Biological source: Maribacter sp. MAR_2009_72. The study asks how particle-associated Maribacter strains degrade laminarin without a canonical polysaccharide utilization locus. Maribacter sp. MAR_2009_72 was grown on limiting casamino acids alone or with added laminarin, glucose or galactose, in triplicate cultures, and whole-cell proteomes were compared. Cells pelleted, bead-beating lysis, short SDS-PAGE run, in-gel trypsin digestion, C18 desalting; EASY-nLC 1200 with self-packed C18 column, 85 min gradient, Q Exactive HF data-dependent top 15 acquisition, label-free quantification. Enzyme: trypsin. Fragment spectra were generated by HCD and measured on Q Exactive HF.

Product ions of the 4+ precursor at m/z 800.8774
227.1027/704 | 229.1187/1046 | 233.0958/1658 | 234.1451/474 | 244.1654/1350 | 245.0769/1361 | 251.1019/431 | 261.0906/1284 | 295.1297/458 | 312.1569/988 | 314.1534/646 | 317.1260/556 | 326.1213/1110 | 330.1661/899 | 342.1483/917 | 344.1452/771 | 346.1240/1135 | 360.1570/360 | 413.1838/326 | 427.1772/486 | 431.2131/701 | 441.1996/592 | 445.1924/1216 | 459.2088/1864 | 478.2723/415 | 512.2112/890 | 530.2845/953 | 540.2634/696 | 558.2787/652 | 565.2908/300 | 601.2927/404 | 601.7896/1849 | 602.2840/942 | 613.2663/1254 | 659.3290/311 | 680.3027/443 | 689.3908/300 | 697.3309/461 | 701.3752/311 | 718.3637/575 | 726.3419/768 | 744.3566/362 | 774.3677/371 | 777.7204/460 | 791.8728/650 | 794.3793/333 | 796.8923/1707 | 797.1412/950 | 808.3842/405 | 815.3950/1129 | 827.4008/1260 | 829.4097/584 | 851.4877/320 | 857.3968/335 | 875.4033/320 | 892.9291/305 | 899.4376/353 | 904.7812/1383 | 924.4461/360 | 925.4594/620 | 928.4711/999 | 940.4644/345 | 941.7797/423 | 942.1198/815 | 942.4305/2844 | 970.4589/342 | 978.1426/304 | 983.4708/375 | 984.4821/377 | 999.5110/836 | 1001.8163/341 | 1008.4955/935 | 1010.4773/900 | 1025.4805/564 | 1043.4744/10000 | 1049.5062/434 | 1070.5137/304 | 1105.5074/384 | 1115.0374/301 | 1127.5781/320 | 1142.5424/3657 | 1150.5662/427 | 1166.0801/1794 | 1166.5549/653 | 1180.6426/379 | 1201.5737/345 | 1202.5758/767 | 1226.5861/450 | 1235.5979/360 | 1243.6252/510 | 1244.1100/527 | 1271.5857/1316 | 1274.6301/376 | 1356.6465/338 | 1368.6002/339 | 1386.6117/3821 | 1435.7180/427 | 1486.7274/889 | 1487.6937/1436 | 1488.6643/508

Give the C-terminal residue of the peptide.
Lysine, K.

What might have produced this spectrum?
  EMVEPEWANVHYTKPDFQAISYYSAPK: 0.90

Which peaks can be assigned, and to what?
244.1654 = y2+ +PK, 565.2908 = y5+ +YSA, 815.3950 = y7+ +SY, 928.4711 = y8+ +I, 999.5110 = y9+ +A, 1127.5781 = y10+ +Q, 1274.6301 = y11+ +F, 1486.7274 = y13+ +PD, 1008.4955 = y17++, 1115.0374 = y19++ +NV, 1150.5662 = y20++ +A, 1243.6252 = y21++ +W, 829.4097 = y21+++, 1356.6465 = y23++ +PE, 904.7812 = y23+++, 261.0906 = b2+ +EM, 360.1570 = b3+ +V, 1049.5062 = y18-NH3++, 342.1483 = b3-H2O+, 233.0958 = a2+

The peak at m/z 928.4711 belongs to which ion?
You are looking at y8+ at m/z 928.4711, which corresponds to the last 8 residues (ISYYSAPK), charge 1+.